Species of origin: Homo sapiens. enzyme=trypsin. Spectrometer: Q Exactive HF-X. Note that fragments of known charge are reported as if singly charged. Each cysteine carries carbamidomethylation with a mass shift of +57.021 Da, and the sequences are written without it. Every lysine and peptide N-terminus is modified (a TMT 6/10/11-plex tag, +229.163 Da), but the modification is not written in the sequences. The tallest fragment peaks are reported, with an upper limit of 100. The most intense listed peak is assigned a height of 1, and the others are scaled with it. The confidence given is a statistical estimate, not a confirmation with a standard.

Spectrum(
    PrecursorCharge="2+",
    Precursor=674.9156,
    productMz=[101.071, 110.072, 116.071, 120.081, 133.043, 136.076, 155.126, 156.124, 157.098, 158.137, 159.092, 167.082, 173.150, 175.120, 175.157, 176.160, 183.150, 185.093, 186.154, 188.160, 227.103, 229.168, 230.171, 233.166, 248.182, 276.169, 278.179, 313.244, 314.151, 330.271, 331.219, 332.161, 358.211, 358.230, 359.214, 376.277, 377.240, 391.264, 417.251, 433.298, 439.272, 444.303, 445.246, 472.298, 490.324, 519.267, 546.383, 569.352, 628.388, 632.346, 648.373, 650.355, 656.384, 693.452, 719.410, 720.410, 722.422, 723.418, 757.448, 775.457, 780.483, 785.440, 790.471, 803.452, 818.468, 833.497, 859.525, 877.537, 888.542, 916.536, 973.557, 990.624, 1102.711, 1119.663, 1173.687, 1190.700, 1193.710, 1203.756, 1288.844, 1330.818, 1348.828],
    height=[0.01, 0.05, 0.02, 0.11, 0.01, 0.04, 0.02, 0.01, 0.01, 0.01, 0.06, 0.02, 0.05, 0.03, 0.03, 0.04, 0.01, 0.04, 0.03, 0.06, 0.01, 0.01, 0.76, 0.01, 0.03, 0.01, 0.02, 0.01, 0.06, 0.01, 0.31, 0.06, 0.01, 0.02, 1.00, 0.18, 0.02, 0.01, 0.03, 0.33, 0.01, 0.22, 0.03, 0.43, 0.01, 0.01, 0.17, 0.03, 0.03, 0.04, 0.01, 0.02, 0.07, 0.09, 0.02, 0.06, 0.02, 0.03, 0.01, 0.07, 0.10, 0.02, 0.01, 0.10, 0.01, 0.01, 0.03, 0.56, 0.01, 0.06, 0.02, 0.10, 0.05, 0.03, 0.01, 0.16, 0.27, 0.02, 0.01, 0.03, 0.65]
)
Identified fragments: y1 (376.277); y2 (433.298); y3 (546.383); y4 (693.452); y5 (780.483); y6 (877.537); y6++ (439.272); y7 (990.624); b1 (359.214); b2 (472.298); b3 (569.352); b4 (656.384); b5 (803.452); b6 (916.536); b7 (973.557); y6-H2O (859.525); b5-H2O (785.440); a1 (331.219); a2 (444.303); a4 (628.388); a5 (775.457); a6 (888.542); prec (1348.828); internal PS-CO (157.098); internal PS-H2O (167.082); internal PS (185.093); internal PSF-H2O (314.151); internal PSF (332.161); internal LPSF (445.246); Imm-F (120.081); cleaved tag (230.171)
ID: ELPSFLGK
Estimated probability: 99%
Modified residues: only the fixed ones; Protein match: Protein S100-A4 (S100A4, P26447); Species: Homo sapiens; Precursor neutral mass: 1347.817 Da; Order not fixed by the main ion series: none